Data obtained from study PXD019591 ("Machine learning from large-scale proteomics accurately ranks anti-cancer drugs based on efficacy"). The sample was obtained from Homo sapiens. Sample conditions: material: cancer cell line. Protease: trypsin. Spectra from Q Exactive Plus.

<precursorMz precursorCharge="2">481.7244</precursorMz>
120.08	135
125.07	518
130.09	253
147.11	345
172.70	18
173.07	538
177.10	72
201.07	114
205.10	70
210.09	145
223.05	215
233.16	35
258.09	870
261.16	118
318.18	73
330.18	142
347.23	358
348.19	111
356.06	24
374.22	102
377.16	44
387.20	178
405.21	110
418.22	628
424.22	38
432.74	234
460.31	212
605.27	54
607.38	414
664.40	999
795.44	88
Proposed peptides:
#1 S(ph)MGFLSIK - near certain
Modifications: phosphorylation on S1
Explained intensity: 67%
Source protein: Tyrosine-protein phosphatase non-receptor type 13 (PTPN13, Q12923)
Position in protein: 240-247
Species: Homo sapiens
Neutral mass: 961.434 Da
Fragment ions: y6 664.40 | b3-H3PO4 258.09 | y5 607.38 | y3 347.23 | y1 147.11 | y1-NH3 130.09 | prec-H3PO4++ 432.74 | y4 460.31 | int(FLS-H2O) 330.18 | Imm-F 120.08 | int(FL) 261.16 | b2-H3PO4 201.07 | int(FLS) 348.19 | int(GFLS) 405.21 | y7 795.44 | int(GFL) 318.18 | int(GF-CO) 177.10 | int(GF) 205.10 | b6-H3PO4 605.27 | int(FL-CO) 233.16 | b3 356.06